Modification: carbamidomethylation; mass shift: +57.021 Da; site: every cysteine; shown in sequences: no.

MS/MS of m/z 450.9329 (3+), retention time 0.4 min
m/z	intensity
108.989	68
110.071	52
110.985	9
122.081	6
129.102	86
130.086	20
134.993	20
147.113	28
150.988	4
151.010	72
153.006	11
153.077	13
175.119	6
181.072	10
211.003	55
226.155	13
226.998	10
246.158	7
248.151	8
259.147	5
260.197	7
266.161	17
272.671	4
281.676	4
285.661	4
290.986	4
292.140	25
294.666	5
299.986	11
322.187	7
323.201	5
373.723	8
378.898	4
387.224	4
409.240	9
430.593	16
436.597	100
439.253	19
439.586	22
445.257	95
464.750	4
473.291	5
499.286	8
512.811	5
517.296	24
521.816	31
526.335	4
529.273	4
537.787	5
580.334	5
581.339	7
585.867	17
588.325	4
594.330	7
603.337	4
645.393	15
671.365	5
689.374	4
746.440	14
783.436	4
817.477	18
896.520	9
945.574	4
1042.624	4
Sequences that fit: {"(carb)-HKPKATKEQLK": "almost certain, 99%"}
Molecular formula: C59H103N19O17 | Calculated mass: 1349.7779 Da | Bonds covered: 9 of 10 | From protein: Albumin (ALB, P02768) | Position in protein: 559-569 | Observed mass: 1349.777 Da
Annotated peaks:
147.113	y1 +K
260.197	y2 +L
517.296	y4 +EQ
645.393	y5 +K
323.201	y5^2
746.440	y6 +T
373.723	y6^2
817.477	y7 +A
409.240	y7^2
945.574	y8 +K
473.291	y8^2
1042.624	y9 +P
521.816	y9^2
585.867	y10^2 +K
181.072	b1 +(carb)-H
129.102	y1-18
130.086	y1-17
499.286	y4-18
512.811	y9-18^2
292.140	b2-17
259.147	b4-17^2
588.325	b5-17
294.666	b5-17^2
689.374	b6-17
537.787	b9-17^2
594.330	b10-17^2
153.077	a1
445.257	precursor-17^3
226.155	int. KP
526.335	int. PKATK
110.071	Imm-H

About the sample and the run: The sample derives from Homo sapiens. Sample details: run type: fraction series; material: ureter tissue; clinical group: healthy; extract: whole tissue protein extract, OFFGel isoelectric focusing prefractionation, tryptic digest; method: Q Exactive, 120 min reversed-phase gradient, DDA; fraction: OFFGel fraction 5. Enzyme used for proteolysis: trypsin. The technique used to fragment the peptides was HCD.